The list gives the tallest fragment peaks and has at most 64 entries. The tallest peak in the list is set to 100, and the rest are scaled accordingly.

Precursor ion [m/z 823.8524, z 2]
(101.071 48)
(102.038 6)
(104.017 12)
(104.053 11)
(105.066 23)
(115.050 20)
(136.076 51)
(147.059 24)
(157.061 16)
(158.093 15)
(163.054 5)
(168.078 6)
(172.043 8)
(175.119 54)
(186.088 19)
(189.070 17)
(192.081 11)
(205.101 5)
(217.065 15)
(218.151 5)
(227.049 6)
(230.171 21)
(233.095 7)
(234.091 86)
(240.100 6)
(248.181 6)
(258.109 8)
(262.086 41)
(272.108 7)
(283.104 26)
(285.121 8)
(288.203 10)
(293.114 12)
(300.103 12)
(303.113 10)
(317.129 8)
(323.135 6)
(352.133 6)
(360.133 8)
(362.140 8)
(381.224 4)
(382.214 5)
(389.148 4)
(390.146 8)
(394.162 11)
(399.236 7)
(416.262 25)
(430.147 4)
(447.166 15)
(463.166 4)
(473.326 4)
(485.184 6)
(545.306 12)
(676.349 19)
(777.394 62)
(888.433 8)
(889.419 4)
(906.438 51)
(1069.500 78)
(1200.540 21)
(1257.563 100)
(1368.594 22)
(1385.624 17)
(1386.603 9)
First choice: SC[+71.0371]QGMYETMEQLR (prob. 99%)
Mods: propionamide on C2
Chemical formula: C66H107N19O24S3
Calculated monoisotopic mass: 1645.6898 Da
Share of listed intensity explained: 76%
Backbone bonds with an ion: 11 of 12
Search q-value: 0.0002
Residues whose order the peaks leave open: S1-C2
Peaks accounted for:
(101.071 48) immonium Q
(102.038 6) unknown
(104.017 12) unknown
(104.053 11) immonium M
(105.066 23) unknown
(115.050 20) unknown
(136.076 51) immonium Y
(147.059 24) unknown
(157.061 16) unknown
(158.093 15) y1-NH3+
(163.054 5) unknown
(168.078 6) unknown
(172.043 8) unknown
(175.119 54) y1+
(186.088 19) QG internal
(189.070 17) GM internal
(192.081 11) unknown
(205.101 5) TM-CO internal
(217.065 15) unknown
(218.151 5) unknown
(227.049 6) unknown
(230.171 21) unknown
(233.095 7) TM internal
(234.091 86) a2+
(240.100 6) EQ-H2O internal
(248.181 6) unknown
(258.109 8) EQ internal
(262.086 41) b2+
(272.108 7) unknown
(283.104 26) unknown
(285.121 8) unknown
(288.203 10) y2+
(293.114 12) YE internal
(300.103 12) unknown
(303.113 10) C[+71.0371]Q internal
(317.129 8) QGM internal
(323.135 6) unknown
(352.133 6) GMY internal
(360.133 8) C[+71.0371]QG internal
(362.140 8) ETM internal
(381.224 4) unknown
(382.214 5) unknown
(389.148 4) MEQ internal
(390.146 8) b3+
(394.162 11) YET internal
(399.236 7) y3-NH3+
(416.262 25) y3+
(430.147 4) unknown
(447.166 15) b4+
(463.166 4) unknown
(473.326 4) unknown
(485.184 6) unknown
(545.306 12) y4+
(676.349 19) y5+
(777.394 62) y6+
(888.433 8) y7-H2O+
(889.419 4) y7-NH3+
(906.438 51) y7+
(1069.500 78) y8+
(1200.540 21) y9+
(1257.563 100) y10+
(1368.594 22) y11-NH3+
(1385.624 17) y11+
(1386.603 9) unknown

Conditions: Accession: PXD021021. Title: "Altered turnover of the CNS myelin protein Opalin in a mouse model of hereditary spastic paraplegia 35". Material from Mus musculus was analysed. Sample details: material: brain myelin; mixed conditions: wild type and FA2H knockout at 6, 13 and 17 months. The protein sample was treated with trypsin for digestion. Measured on LTQ Orbitrap Velos. Fragment peaks have been charge-reduced to 1+ wherever their charge could be determined.